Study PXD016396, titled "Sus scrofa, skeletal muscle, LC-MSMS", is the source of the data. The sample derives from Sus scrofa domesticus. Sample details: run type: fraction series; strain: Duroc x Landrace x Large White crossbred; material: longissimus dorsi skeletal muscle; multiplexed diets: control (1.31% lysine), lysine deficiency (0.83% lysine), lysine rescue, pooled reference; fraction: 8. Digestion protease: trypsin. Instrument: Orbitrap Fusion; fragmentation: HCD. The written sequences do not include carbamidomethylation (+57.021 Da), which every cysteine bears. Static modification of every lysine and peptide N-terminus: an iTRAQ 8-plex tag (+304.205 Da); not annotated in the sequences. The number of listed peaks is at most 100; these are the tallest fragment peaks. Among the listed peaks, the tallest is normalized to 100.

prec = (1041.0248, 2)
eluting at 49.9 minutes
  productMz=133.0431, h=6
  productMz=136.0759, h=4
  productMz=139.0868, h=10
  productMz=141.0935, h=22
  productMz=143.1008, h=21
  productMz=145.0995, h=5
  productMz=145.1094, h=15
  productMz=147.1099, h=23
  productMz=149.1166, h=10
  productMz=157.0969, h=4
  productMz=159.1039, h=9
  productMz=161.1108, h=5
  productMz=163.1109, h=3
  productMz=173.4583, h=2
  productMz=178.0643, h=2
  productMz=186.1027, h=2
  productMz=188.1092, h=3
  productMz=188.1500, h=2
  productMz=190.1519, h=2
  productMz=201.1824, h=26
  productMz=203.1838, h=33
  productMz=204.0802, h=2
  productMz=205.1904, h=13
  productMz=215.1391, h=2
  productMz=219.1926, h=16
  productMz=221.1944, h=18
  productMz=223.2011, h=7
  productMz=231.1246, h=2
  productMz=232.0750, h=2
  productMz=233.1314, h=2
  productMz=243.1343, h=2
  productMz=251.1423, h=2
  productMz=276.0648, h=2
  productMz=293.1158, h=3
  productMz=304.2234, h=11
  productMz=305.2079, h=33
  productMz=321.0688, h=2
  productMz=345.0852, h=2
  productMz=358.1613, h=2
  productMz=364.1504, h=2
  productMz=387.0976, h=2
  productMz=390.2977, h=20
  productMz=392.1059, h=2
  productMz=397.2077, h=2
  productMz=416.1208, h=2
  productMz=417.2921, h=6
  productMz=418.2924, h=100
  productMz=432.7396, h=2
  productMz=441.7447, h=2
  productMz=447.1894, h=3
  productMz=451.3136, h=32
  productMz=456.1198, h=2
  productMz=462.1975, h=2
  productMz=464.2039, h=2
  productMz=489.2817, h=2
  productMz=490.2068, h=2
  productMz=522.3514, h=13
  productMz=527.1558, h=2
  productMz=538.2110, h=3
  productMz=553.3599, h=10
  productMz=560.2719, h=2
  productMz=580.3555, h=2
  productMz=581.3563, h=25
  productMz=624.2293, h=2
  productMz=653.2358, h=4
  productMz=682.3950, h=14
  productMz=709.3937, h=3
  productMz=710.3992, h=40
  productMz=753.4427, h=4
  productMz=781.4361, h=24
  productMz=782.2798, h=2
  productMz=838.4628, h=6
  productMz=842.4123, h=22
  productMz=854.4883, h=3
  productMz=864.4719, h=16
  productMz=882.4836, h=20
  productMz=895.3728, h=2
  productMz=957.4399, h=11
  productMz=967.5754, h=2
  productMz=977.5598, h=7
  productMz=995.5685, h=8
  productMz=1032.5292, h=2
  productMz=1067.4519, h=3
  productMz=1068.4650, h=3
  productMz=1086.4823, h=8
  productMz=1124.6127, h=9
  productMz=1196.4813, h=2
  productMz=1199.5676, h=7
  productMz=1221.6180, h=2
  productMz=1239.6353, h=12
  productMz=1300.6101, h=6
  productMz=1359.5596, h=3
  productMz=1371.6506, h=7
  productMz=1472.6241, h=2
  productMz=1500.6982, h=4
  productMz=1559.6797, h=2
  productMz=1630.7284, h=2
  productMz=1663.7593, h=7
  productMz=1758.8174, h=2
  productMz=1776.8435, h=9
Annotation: [(451.3136, "y1 +K"), (522.3514, "y2 +A"), (842.4123, "y4 +CC"), (957.4399, "y5 +D"), (1086.4823, "y6 +E"), (1199.5676, "y7 +L"), (1300.6101, "y8 +T"), (1371.6506, "y9 +A"), (1500.6982, "y10 +E"), (1663.7593, "y11 +Y"), (418.2924, "b1 +I"), (581.3563, "b2 +Y"), (710.3992, "b3 +E"), (781.4361, "b4 +A"), (882.4836, "b5 +T"), (995.5685, "b6 +L"), (1124.6127, "b7 +E"), (1239.6353, "b8 +D"), (1559.6797, "b10 +CC"), (1630.7284, "b11 +A"), (1068.4650, "y6-H2O"), (864.4719, "b5-H2O"), (977.5598, "b6-H2O"), (1221.6180, "b8-H2O"), (390.2977, "a1"), (553.3599, "a2"), (753.4427, "a4"), (854.4883, "a5"), (967.5754, "a6"), (204.0802, "int(CA-CO)"), (215.1391, "int(TL)"), (232.0750, "int(CA)"), (243.1343, "int(LE)"), (276.0648, "int(DC)"), (321.0688, "int(CC)"), (358.1613, "int(LED)"), (364.1504, "int(YEA)"), (392.1059, "int(CCA)"), (133.0431, "imm(C(cam))"), (136.0759, "imm(Y)")]
Interpretation: IYEATLEDCCAK
Estimated confidence: uncertain, 60%
Next best: LYEATLEDCCAK (uncertain, 40%)
These differ only by I and L, which have the same mass.